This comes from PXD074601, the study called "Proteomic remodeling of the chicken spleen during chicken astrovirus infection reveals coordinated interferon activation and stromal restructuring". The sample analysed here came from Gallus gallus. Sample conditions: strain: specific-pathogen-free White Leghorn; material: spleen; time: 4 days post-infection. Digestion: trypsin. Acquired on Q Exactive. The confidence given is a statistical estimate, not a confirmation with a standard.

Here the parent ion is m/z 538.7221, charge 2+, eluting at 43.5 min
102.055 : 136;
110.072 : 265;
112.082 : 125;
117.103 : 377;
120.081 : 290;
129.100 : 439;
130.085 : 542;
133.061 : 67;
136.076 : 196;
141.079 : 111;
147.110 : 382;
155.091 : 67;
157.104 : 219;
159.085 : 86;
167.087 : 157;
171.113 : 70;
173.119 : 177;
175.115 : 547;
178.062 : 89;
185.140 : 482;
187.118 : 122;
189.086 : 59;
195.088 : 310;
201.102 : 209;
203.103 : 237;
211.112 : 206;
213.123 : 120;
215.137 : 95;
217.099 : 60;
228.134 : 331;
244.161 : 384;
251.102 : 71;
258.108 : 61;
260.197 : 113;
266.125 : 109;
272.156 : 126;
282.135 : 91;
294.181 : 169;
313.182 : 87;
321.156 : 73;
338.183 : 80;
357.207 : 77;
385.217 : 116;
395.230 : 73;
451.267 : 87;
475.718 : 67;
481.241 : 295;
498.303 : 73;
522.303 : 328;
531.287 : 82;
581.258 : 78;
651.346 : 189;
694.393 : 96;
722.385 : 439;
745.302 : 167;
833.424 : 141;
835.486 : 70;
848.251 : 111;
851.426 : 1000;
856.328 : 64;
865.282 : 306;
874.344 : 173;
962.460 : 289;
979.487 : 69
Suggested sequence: TTEC(+45.99)SNTFK [0.99]
Modified residues: methylthio (MMTS) blocking on C4
Chemical formula: C43H69N11O17S2
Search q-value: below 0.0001
Organism: Gallus gallus
Order taken from the database: C4-N6, F8-K9
Fragment annotation: 130.085 y1-NH3, 120.081 Imm-F, 203.103 b2, 874.344 y7, 294.181 y2, 745.302 y6, 102.055 Imm-E, 395.230 y3, 856.328 y7-H2O